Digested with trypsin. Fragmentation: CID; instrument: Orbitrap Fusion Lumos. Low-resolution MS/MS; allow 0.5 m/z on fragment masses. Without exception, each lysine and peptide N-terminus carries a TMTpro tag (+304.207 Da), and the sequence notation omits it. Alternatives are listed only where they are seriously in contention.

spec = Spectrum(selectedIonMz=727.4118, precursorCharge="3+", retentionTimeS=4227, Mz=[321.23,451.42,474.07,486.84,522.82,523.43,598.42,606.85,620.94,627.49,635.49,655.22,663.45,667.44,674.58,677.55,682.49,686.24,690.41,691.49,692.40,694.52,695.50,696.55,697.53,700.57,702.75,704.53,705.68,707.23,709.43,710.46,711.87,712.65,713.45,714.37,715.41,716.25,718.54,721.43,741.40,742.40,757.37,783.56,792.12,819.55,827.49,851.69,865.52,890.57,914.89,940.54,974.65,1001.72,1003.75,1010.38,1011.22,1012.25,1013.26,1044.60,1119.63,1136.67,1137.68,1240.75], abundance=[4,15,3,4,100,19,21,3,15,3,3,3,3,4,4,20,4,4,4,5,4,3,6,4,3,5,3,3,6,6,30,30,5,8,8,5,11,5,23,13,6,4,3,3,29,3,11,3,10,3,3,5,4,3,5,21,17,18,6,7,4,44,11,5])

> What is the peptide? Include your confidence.
IRPEEDPVLNDFK (0.99)

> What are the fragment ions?
b6²⁺ 522.82, y7 1136.67, b11²⁺ 792.12, y2 598.42, b9²⁺ 677.55, y1 451.42, b8²⁺ 620.94, parent-H2O³⁺ 721.43, y4 827.49, y7 13C 1137.68, b12²⁺ 865.52, y3 713.45, b6 1044.60, y3-H2O 695.50, y5 940.54, y3 13C 714.37, b8 1240.75, y7-NH3 1119.63